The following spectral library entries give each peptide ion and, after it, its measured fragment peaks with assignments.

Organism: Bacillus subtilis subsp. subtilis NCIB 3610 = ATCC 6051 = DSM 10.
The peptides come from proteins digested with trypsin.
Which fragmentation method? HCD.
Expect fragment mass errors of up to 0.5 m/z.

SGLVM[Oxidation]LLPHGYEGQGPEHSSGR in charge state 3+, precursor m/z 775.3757
207.0	72	?
213.3	200	?
215.1	85	?
217.1	84	?
230.0	112	a3
233.2	140	?
235.1	370	?
247.0	191	?
257.0	87	?
258.1	869	b3
259.1	162	?
261.2	187	?
262.2	74	?
272.3	73	y5²⁺
275.1	87	?
292.2	147	?
296.3	70	?
310.2	107	?
315.2	77	?
319.2	117	y3
329.1	156	?
330.2	91	?
343.1	76	?
348.2	66	?
357.2	227	b4
358.2	97	?
360.2	194	?
361.1	84	?
369.0	307	?
373.2	76	?
374.2	227	?
375.1	92	?
385.2	182	?
405.2	69	?
406.2	297	y4
407.3	84	y4 iso1
413.9	177	?
431.1	73	?
440.3	119	?
441.2	84	?
455.1	83	?
462.1	80	?
466.2	73	?
469.4	86	?
473.3	70	?
474.2	76	?
476.3	86	?
487.3	96	?
497.4	131	?
504.2	165	b5
518.1	73	?
526.1	71	y5-NH3
530.2	69	?
532.2	281	?
543.2	278	y5
544.1	150	?
553.3	105	?
561.7	69	y11-H2O²⁺
572.1	118	?
584.0	70	?
584.6	67	?
589.5	66	?
617.2	217	b6
629.2	72	?
638.4	92	?
645.3	81	?
656.9	106	?
672.2	115	y6
680.5	96	?
681.3	153	?
689.9	108	?
731.3	146	?
740.9	135	?
745.7	95	?
749.3	236	y14²⁺
750.2	266	?
754.2	332	?
755.0	281	?
757.4	134	?
758.2	175	?
769.3	235	y7
770.4	81	y7 iso1
781.0	141	?
789.2	366	?
797.6	497	y15²⁺
798.4	999	?
826.2	264	y8
827.3	236	?
854.6	245	y16²⁺
911.4	121	?
937.3	72	y9-NH3
952.6	168	?
978.9	67	?
985.1	134	?
985.9	66	?
1003.2	76	?
1011.5	268	y10
1034.7	129	?
1078.3	87	?
1140.5	117	y11
Match confidence: 99%